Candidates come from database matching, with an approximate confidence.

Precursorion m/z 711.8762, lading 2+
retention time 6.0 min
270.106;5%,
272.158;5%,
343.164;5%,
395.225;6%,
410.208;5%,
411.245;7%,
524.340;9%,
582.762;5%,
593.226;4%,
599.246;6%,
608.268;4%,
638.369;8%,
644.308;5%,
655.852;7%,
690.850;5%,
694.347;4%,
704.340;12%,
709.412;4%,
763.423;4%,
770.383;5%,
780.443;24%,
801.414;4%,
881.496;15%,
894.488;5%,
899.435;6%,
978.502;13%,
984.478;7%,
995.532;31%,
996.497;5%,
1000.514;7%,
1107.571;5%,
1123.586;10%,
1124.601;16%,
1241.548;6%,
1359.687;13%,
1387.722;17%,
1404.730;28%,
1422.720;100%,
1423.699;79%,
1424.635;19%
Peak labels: {"272.158": "a2", "410.208": "b3-H2O", "411.245": "y3", "524.340": "y4", "638.369": "y5", "709.412": "y6", "763.423": "y7-NH3", "780.443": "y7", "881.496": "y8", "899.435": "b8", "978.502": "y9-NH3", "995.532": "y9", "1123.586": "y10"}
Interpretation: (cam)-ELQNTAANLHVR
Est. probability: 50%
Competing matches: E(cam)LQNTAANLHVR, probability 20%; other, probability 30%
Localization is not certain.

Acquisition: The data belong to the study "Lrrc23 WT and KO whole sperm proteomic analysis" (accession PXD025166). The sample was sourced from Mus musculus. Enzyme used for proteolysis: trypsin. The instrument used was timsTOF Pro.